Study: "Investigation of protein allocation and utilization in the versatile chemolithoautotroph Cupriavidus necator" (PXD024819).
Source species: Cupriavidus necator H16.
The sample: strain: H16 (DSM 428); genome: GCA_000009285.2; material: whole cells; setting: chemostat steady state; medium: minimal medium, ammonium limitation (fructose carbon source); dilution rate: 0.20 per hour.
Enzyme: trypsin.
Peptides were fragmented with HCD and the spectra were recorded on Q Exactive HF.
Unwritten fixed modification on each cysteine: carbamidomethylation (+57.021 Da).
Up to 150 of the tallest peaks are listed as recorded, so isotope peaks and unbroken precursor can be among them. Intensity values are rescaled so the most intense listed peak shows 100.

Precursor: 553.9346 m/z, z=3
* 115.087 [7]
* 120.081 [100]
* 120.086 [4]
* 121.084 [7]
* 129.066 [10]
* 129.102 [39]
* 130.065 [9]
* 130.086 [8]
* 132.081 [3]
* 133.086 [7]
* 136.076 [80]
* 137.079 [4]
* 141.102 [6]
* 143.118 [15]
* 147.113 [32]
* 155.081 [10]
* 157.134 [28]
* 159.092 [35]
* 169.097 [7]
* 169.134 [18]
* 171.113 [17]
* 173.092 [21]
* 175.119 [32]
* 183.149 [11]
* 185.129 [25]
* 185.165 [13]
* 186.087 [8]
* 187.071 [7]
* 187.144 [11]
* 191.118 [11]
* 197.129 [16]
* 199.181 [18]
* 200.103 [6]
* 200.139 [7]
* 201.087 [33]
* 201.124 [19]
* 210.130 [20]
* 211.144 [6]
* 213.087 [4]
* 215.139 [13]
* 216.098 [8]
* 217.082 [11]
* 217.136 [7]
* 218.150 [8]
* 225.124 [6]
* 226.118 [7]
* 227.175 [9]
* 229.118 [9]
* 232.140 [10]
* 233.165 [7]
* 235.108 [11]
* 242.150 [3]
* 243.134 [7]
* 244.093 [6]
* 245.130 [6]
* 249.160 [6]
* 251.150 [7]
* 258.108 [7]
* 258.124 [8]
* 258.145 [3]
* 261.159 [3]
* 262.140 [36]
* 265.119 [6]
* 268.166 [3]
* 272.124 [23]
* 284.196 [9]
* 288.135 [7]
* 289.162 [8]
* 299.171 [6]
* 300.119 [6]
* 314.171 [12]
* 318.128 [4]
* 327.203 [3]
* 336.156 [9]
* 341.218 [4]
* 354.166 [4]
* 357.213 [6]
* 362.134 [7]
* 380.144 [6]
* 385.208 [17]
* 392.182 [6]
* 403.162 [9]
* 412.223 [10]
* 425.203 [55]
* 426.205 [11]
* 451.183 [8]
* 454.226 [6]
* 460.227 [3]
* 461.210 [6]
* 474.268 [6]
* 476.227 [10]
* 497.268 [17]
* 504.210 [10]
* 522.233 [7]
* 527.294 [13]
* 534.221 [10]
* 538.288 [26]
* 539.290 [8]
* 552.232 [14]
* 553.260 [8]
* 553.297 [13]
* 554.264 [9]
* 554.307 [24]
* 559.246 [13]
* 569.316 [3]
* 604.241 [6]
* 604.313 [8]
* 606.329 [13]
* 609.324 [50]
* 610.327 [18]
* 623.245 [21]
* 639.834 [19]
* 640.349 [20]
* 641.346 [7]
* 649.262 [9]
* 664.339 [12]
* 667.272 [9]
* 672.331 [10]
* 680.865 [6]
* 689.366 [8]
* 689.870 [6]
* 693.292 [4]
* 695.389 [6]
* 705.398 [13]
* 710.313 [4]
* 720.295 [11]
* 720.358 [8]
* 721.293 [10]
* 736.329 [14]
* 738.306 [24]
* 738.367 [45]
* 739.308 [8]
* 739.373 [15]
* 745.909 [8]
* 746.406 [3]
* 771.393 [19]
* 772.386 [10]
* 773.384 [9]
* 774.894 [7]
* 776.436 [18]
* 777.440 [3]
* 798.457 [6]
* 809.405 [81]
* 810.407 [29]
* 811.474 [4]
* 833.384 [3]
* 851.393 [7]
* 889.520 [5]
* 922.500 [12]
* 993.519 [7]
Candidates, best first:
#1 WTDTYAIAEALYDK (confidence 0.98)
Modifications: none; Elemental formula: C77H110N16O25; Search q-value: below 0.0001; Protein match: Fe-S assembly protein IscX (H16_A1165, Q0KCG5); Protein positions: 3-16; Neutral mass: 1658.782 Da; Order not fixed by the main ion series: W1-T2
Matched peaks:
129.102  y1-H2O+
130.086  y1-NH3+
136.076  immonium Y
137.079  immonium Y M+1
147.113  y1+
159.092  immonium W
262.140  y2+
272.124  internal AEA
288.135  b2+
300.119  internal TDT-H2O
314.171  internal IAE
318.128  internal TDT
336.156  internal TYA
362.134  internal DTY-H2O
380.144  internal DTY
385.208  internal AIAE
392.182  internal LYD
403.162  b3+
425.203  y3+
426.205  y3+ M+1
451.183  internal DTYA
497.268  y9++
504.210  b4+
538.288  y4+
539.290  y4+ M+1
609.324  y5+
610.327  y5+ M+1
649.262  b5-H2O+
667.272  b5+
710.313  a6+
720.295  b6-H2O+
720.358  y6-H2O+
721.293  b6-H2O+ M+1
738.306  b6+
738.367  y6+
739.308  b6+ M+1
739.373  y6+ M+1
809.405  y7+
810.407  y7+ M+1
833.384  b7-H2O+
851.393  b7+
993.519  y9+